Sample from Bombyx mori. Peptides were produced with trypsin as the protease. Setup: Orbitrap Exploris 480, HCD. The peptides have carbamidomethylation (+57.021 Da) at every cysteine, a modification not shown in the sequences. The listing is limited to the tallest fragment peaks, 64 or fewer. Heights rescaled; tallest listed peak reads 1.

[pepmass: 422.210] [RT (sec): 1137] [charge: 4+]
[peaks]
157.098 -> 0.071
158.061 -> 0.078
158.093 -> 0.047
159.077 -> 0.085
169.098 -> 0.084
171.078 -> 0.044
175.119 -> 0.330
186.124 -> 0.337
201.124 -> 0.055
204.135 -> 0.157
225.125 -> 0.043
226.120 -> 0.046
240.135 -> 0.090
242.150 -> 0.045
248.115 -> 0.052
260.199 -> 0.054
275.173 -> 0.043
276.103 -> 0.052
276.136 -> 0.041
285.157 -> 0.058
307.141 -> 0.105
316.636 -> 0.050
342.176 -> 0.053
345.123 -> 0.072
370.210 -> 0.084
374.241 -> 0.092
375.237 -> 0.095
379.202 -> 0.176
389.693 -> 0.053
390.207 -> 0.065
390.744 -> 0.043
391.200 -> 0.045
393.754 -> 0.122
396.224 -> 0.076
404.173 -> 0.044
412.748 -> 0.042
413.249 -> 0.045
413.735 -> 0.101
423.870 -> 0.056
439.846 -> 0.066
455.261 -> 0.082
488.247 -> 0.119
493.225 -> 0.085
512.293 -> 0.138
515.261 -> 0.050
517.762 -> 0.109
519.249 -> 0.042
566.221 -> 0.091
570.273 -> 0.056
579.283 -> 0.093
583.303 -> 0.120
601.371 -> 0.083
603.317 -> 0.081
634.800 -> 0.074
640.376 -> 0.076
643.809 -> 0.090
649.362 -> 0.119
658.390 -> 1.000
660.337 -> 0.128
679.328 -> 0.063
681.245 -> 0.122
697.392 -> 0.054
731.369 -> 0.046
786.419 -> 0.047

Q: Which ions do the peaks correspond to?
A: y1 +R 175.119 | y3 +SL 375.237 | y4 +H 512.293 | y5 +H 649.362 | y6 +H 786.419 | y9++ +ENQ 579.283 | y10++ +E 643.809 | y11++ +A 679.328 | b2 +LQ 242.150 | y1-NH3 158.093 | y9-H2O++ 570.273 | y10-H2O++ 634.800 | b2-NH3 225.125

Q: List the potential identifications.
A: {"LQSAEENQHHHSLR": 0.99}

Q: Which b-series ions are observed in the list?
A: b2.